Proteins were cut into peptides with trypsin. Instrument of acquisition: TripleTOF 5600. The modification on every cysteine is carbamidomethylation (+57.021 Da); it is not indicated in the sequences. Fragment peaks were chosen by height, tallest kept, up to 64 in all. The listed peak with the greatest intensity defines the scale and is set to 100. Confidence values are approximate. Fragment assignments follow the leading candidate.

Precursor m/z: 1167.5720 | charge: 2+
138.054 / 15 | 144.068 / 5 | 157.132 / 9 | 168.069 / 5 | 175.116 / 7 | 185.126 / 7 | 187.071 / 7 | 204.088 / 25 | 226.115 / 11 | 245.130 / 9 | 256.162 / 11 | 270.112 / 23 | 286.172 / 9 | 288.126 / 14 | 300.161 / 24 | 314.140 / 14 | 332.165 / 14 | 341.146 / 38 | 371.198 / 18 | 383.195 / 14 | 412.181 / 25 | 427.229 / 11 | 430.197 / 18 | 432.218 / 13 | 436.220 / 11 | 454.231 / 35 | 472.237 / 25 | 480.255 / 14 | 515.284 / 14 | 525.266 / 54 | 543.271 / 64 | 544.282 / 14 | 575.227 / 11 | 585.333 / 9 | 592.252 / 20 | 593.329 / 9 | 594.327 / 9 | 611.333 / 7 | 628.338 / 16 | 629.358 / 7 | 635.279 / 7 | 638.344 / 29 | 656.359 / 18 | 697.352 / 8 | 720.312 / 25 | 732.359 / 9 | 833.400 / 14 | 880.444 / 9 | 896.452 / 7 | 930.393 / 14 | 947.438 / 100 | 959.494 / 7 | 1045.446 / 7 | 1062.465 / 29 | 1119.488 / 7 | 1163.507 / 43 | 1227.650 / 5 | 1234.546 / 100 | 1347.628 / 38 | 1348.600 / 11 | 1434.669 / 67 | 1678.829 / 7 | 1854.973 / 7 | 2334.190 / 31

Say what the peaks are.
  175.116 y1
  432.218 y3
  592.252 y4
  720.312 y5
  833.400 y6
  947.438 y7
  1062.465 y8
  1163.507 y9
  1234.546 y10
  1347.628 y11
  1434.669 y12
  896.452 y15++
  185.126 b2
  300.161 b3
  371.198 b4
  472.237 b5
  543.271 b6
  656.359 b7
  575.227 y4-NH3
  930.393 y7-NH3
  1045.446 y8-NH3
  454.231 b5-H2O
  525.266 b6-H2O
  638.344 b7-H2O
  157.132 a2
  515.284 a6
  187.071 int DA
  245.130 int PF

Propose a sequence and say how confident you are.
ALDATALPFSIATDNLQCQER - 0.99

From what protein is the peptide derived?
Tektin (LOC110259951, A0A4X1SYW5), residues 141 to 161 (not unique: other genes encoding it, 1).

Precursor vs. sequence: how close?
The calculated value is m/z 1167.5734, and the resulting error is -1.2 ppm.

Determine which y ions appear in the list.
y1, y3, y4, y5, y6, y7, y8, y9, y10, y11, y12 and y15.